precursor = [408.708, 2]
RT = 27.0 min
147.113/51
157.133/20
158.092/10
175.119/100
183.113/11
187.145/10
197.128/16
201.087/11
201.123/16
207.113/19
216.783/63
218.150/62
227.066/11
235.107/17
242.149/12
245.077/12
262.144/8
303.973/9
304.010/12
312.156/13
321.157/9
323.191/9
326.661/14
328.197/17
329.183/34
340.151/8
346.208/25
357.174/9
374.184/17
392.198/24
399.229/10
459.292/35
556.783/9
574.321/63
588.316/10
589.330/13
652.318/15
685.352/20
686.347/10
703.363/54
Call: (+42.01)-AEDIQAK - 99%
Molecular formula: C34H57N9O14; Calculated mass: 815.4025 Da; Explained intensity: 48%; Bond coverage: 6 of 6; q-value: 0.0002; Protein: Cytochrome c oxidase subunit 6B1 (COX6B1, P00429); Species: Bos taurus; Order not fixed by the main ion series: none
Annotation:
147.113/51 y1
157.133/20 ?
158.092/10 ?
175.119/100 ?
183.113/11 ?
187.145/10 ?
197.128/16 ?
201.087/11 ?
201.123/16 y2-NH3
207.113/19 ?
216.783/63 ?
218.150/62 y2
227.066/11 internal ED-H2O
235.107/17 ?
242.149/12 internal IQ
245.077/12 internal ED
262.144/8 ?
303.973/9 ?
304.010/12 ?
312.156/13 ?
321.157/9 ?
323.191/9 ?
326.661/14 ?
328.197/17 y3-H2O
329.183/34 y3-NH3
340.151/8 ?
346.208/25 y3
357.174/9 internal DIQ
374.184/17 ?
392.198/24 ?
399.229/10 ?
459.292/35 y4
556.783/9 ?
574.321/63 y5
588.316/10 ?
589.330/13 ?
652.318/15 ?
685.352/20 y6-H2O
686.347/10 ?
703.363/54 y6

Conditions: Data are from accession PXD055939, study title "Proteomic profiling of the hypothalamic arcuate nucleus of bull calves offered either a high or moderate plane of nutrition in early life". The sample analysed here came from Bos taurus. Recorded for this sample: material: hypothalamic arcuate nucleus. enzyme=trypsin. Instrument: Q Exactive HF (fragmentation by HCD).